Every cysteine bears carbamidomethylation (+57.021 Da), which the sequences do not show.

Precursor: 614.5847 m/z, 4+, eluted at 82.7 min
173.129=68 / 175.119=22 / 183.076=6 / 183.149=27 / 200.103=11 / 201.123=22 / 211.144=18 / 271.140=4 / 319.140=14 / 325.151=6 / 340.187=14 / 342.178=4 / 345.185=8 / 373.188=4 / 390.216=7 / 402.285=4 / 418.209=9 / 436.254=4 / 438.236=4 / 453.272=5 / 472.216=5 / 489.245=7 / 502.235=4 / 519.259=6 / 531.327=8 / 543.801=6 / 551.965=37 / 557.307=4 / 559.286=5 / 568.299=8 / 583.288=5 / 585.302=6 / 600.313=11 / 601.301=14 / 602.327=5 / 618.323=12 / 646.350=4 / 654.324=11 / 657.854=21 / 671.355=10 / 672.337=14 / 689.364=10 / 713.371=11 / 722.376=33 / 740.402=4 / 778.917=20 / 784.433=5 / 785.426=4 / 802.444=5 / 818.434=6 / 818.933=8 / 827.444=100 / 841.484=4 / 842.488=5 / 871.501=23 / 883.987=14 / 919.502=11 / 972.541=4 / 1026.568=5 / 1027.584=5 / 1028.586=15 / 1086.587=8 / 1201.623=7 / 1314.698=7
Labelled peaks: y1 +R (175.12), y3 +VK (402.29), y4 +E (531.33), y5 +D (646.35), y7 +PK (871.50), y7(2+) (436.25), y8 +T (972.54), y9 +N (1086.59), y9(2+) (543.80), y10 +D (1201.62), y11 +L (1314.70), y11(2+) (657.85), y12(2+) +E (722.38), y13(2+) +L (778.92), y14(2+) +P (827.44), y14(3+) (551.97), y15(2+) +L (883.99), y16(2+) +A (919.50), y21(3+) (785.43), b2 +TV (201.12), b5 +FGN (519.26), b6 +V (618.32), b7 +A (689.36), b8 +L (802.44), y12-H2O(2+) (713.37), y14-H2O(2+) (818.43), y14-NH3(2+) (818.93), b5-NH3 (502.24), b6-H2O (600.31), b7-H2O (671.36), b7-NH3 (672.34), b8-H2O (784.43), a2 (173.13), int(LP-CO) (183.15), int(LP) (211.14), int(GNV) (271.14), int(FGN) (319.14), int(PLE) (340.19), int(GNVA) (342.18), int(VFGN) (418.21), int(LPLE) (453.27), int(PLELD) (568.30)
Best match: TVFGNVALPLELDNTPKDEVKR
Confidence: confident
Molecular formula: C109H179N29O35; Matched intensity: 81%; Cleavages seen: 17 of 21; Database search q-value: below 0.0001; From protein: Methionine import ATP-binding protein MetN (metN, P30750); Measured neutral mass: 2454.310 Da; Order not fixed by the main ion series: F3-N5, P16-K17, V20-K21

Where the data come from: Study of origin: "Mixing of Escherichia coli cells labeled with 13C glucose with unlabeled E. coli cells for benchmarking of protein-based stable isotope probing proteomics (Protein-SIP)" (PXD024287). Material from Escherichia coli was analysed. Sample conditions: strain: K-12; material: cell pellet; medium: M9 minimal medium with glucose. Digestion: trypsin. The mass spectrometer used was Q Exactive Plus, with HCD as the fragmentation method.